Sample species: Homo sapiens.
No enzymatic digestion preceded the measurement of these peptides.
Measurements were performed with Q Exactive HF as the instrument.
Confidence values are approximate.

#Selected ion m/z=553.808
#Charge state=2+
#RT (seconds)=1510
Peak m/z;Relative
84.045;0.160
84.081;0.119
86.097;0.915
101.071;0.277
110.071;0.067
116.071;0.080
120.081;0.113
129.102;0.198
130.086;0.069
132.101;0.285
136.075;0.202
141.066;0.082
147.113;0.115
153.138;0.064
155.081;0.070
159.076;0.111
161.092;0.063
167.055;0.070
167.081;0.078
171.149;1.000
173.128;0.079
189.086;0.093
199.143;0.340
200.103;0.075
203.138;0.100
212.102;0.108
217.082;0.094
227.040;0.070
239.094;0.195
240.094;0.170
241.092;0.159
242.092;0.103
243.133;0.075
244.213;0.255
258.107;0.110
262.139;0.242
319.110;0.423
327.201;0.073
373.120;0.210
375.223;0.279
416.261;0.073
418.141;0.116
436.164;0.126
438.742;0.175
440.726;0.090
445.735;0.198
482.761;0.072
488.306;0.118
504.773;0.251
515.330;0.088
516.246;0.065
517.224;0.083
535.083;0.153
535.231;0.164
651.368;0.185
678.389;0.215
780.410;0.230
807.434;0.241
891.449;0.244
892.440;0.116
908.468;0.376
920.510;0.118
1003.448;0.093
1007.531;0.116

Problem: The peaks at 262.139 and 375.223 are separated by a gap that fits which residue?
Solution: A difference of 113.084 is observed; it matches leucine or isoleucine (L/I), residue mass 113.084.

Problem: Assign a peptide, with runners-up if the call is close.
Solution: VVQEYILDK
Match probability: 99%

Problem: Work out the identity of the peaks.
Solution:
  171.149 a2
  86.097 L/I immonium
  908.468 y7
  199.143 b2
  375.223 y3
  101.071 Q immonium
  891.449 y7-NH3
  262.139 y2
  780.410 y6
  136.075 Y immonium
  129.102 y1-H2O
  445.735 y7-H2O²⁺
  651.368 y5
  84.045 E-H2O immonium
  84.081 K-NH3 immonium
  488.306 y4
  1007.531 y8
  147.113 y1
  258.107 int QE
  327.201 b3
  130.086 y1-NH3

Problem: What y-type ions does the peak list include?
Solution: y1, y2, y3, y4, y5, y6, y7 and y8.

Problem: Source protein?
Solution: Translocating chain-associated membrane protein 2 (TRAM2, Q15035), residues 91 to 99.